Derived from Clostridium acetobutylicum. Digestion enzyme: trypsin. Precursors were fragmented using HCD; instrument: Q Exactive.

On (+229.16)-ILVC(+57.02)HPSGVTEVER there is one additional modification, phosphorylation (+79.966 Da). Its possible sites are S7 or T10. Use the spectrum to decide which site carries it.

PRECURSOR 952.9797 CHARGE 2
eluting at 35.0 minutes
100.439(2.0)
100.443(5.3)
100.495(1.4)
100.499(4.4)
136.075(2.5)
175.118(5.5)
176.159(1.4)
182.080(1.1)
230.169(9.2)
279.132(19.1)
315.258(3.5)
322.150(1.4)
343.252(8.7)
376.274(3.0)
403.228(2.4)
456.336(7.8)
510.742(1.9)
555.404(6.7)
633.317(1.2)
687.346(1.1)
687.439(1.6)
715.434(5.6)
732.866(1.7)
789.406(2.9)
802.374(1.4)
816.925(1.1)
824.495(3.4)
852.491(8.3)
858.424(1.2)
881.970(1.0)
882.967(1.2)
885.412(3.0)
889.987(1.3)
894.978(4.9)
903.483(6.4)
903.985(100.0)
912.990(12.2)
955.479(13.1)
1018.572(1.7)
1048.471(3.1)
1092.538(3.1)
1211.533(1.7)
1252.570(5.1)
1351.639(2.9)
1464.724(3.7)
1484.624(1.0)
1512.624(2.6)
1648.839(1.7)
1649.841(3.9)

Fits S7, not T10: y5 at 633.317 and y7 at 789.406. The site of modification is S7; the peptide is (+229.16)-ILVC(+57.02)HPS(+79.97)GVTEVER.

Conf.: 99%
Ion assignments: 903.985 = precursor-98^2 | 955.479 = y9-98 | 230.169 = cleaved tag | 343.252 = b1 | 852.491 = b5 | 456.336 = b2 | 555.404 = b3 | 715.434 = b4 | 175.118 = y1 | 1252.570 = y11-98 | 1464.724 = y13-98 | 315.258 = a1 | 824.495 = a5 | 1092.538 = y10-98 | 789.406 = y7 | 1351.639 = y12-98 | 403.228 = y3 | 1018.572 = b7-98 | 732.866 = y13-98^2 | 687.439 = a4 | 858.424 = y8-98 | 633.317 = y5 | 816.925 = b13-98^2 | 687.346 = b10^2